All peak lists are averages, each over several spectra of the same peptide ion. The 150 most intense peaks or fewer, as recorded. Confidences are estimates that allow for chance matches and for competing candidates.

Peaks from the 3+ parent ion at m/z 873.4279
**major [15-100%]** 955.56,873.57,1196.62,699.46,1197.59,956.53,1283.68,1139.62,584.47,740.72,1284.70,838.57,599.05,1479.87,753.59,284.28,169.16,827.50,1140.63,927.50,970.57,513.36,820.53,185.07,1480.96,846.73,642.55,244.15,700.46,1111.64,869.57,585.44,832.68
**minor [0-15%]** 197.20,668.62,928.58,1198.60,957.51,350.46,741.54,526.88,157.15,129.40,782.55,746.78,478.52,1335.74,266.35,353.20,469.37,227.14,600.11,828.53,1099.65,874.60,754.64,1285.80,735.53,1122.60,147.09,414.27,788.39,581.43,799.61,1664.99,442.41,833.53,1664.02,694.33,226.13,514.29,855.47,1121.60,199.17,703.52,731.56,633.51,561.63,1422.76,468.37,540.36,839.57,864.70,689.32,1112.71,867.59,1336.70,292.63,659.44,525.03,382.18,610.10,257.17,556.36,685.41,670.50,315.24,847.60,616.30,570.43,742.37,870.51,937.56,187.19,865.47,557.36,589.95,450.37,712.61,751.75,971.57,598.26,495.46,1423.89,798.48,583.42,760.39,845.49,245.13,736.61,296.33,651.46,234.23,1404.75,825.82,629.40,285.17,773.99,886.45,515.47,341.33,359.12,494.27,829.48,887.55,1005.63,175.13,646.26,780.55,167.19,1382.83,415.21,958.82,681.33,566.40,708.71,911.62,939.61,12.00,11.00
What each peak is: y1 +K = 147.09, y2 +S = 234.23, y5 +SIF = 581.43, y7 +NS = 782.55, y8 +S = 869.57, y9 +T = 970.57, y10 +E = 1099.65, y11 +P = 1196.62, y11²⁺ = 599.05, y12 +S = 1283.68, y12²⁺ = 642.55, y13 +V = 1382.83, y14 +P = 1479.87, y14²⁺ = 740.72, y16 +PS = 1664.02, y16²⁺ = 832.68, b2 +RS = 244.15, b3 +P = 341.33, b4 +T = 442.41, b5 +A = 513.36, b6 +A = 584.47, b7 +D = 699.46, b7²⁺ = 350.46, b8 +Q = 827.50, b9 +Q = 955.56, b9²⁺ = 478.52, b10²⁺ +P = 526.88, b11²⁺ +S = 570.43, b13 +PV = 1335.74, b13²⁺ = 668.62, b14 +S = 1422.76, b15²⁺ +P = 760.39, y6-NH3 = 651.46, y12-H2O²⁺ = 633.51, y14-H2O²⁺ = 731.56, b2-H2O = 226.13, b2-NH3 = 227.14, b6-H2O = 566.40, b7-H2O = 681.33, b9-H2O = 937.56, b11-H2O = 1121.60, b11-NH3 = 1122.60, b13-H2O²⁺ = 659.44, b14-H2O = 1404.75, a6 = 556.36, a9 = 927.50, a11 = 1111.64, b8²⁺ or a4 = 414.27, b11 or y22²⁺ = 1139.62, b5 13C = 514.29, b6 13C = 585.44, b7 13C = 700.46, b8 13C = 828.53, y8 13C = 870.51, b9 13C = 956.53, y9 13C = 971.57, y11 13C = 1197.59, y12 13C = 1284.70, b13 13C = 1336.70, b14 13C = 1423.89, y14 13C = 1480.96, y16 13C = 1664.99
Rank 1: RSPTAADQQPSPVSPETSNSSIFSK
Probability correct: 0.99
Theoretical neutral mass: 2617.2620 Da
Matched intensity: 56%
Stretches of unproven order: R1-S2, N19-S20, S21-F23

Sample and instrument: Organism: Zea mays. Spectra were acquired by HCD fragmentation. Expect fragment mass errors of up to 0.5 m/z.